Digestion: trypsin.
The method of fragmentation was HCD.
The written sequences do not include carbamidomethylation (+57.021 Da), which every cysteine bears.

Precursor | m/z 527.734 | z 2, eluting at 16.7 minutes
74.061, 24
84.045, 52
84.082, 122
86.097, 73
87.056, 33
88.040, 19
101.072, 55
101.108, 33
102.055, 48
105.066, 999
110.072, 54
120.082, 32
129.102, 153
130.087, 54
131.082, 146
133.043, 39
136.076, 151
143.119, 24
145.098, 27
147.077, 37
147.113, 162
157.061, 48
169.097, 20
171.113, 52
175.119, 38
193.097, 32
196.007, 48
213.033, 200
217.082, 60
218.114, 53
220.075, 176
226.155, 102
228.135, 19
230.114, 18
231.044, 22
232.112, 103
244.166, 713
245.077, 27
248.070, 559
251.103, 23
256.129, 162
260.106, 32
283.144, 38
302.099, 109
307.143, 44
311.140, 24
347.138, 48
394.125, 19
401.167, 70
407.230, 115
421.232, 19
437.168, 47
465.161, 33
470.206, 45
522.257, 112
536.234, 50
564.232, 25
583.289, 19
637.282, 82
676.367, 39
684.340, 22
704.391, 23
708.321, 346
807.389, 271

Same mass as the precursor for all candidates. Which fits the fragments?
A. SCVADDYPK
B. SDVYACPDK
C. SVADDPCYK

A; SCVADDYPK.

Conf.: 0.90
Peak assignments:
  244.166 y_2
  248.070 b_2
  708.321 y_6
  807.389 y_7
  220.075 a_2
  147.113 y_1
  129.102 y_1-18
  136.076 Y immonium
  84.082 K-17 immonium
  407.230 y_3
  522.257 y_4
  302.099 internal ADD
  232.112 internal CV-28
  226.155 y_2-18
  637.282 y_5
  401.167 internal VADD
  130.087 y_1-17
  171.113 internal VA
  347.138 b_3
  133.043 C(cam) immonium
  101.108 K immonium
  465.161 internal ADDY
  260.106 internal CV
  143.119 internal VA-28
  88.040 D immonium
  394.125 internal DDY